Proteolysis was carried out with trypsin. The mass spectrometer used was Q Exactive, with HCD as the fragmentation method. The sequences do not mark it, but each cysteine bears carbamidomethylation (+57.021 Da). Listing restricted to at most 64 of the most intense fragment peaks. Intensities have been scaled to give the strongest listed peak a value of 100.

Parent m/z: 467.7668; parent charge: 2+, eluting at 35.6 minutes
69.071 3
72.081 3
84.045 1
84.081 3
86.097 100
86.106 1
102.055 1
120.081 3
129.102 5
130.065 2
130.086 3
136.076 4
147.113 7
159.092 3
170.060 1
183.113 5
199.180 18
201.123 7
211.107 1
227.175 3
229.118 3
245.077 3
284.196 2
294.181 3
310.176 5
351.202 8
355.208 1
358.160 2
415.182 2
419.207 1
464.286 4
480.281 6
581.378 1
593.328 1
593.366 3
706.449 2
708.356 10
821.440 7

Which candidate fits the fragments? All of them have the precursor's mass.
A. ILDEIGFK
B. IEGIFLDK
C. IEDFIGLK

A
The counts of b and y ions that match are 8 for A, 2 for B and 3 for C.

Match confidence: 0.99
Peak identities: L/I immonium (86.097) | a2 (199.180) | y6 (708.356) | y3 (351.202) | y1 (147.113) | internal-LD-CO (201.123) | y7 (821.440) | y1-H2O (129.102) | y4 (464.286) | b2 (227.175) | y2 (294.181) | K-NH3 immonium (84.081) | internal-LD (229.118) | internal-DE (245.077) | y1-NH3 (130.086) | F immonium (120.081) | internal-LDE (358.160) | internal-DEIG (415.182) | y5 (593.328) | E immonium (102.055) | E-H2O immonium (84.045)